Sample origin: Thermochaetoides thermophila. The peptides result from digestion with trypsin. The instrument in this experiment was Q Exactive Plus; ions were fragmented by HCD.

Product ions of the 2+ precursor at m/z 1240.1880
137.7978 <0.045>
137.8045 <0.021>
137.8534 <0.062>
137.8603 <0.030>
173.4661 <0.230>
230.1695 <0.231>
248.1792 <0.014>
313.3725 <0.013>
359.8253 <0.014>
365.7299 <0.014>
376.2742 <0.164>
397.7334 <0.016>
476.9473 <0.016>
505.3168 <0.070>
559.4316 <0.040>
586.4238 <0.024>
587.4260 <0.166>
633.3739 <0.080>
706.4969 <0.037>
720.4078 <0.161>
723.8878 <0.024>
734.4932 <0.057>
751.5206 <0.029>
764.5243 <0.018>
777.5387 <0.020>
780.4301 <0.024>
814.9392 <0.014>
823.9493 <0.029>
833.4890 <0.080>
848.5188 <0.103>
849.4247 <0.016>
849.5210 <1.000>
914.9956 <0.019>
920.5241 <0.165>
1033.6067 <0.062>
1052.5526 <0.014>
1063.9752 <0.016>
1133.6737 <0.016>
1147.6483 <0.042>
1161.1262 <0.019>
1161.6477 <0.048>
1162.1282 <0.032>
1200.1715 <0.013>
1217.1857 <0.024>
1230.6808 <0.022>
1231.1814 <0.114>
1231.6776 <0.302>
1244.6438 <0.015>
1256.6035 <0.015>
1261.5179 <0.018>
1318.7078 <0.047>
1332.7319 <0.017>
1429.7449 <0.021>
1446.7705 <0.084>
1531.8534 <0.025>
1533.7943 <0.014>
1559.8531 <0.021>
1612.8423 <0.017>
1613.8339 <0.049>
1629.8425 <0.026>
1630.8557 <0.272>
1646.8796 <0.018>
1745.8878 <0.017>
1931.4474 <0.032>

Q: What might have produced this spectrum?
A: [+229.1629]-K[+229.1629]FDPSQGNNISLSQEK[+229.1629]
How sure: 0.99

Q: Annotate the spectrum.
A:
- cleaved tag, 230.17
- y1, 376.27
- y2, 505.32
- a1, 559.43
- b1, 587.43
- y3, 633.37
- a2, 706.50
- y4, 720.41
- b9^2+, 723.89
- b2, 734.49
- b10^2+, 780.43
- b11-18^2+, 814.94
- b11^2+, 823.95
- y5, 833.49
- b3, 849.52
- b13-18^2+, 915.00
- y6, 920.52
- b5, 1033.61
- b15^2+, 1052.55
- y8, 1147.65
- precursor-18^2+, 1231.18
- precursor-17^2+, 1231.68
- y10, 1318.71
- b8, 1332.73
- b9-17, 1429.74
- b9, 1446.77
- a10, 1531.85
- y12, 1533.79
- b10, 1559.85
- y13-18, 1612.84
- y13-17, 1613.83
- y13, 1630.86
- b11, 1646.88
- y14, 1745.89

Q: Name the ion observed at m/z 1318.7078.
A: m/z 1318.7078 is assigned as y10, that is, the last 10 residues (GNNISLSQEK), charge 1+.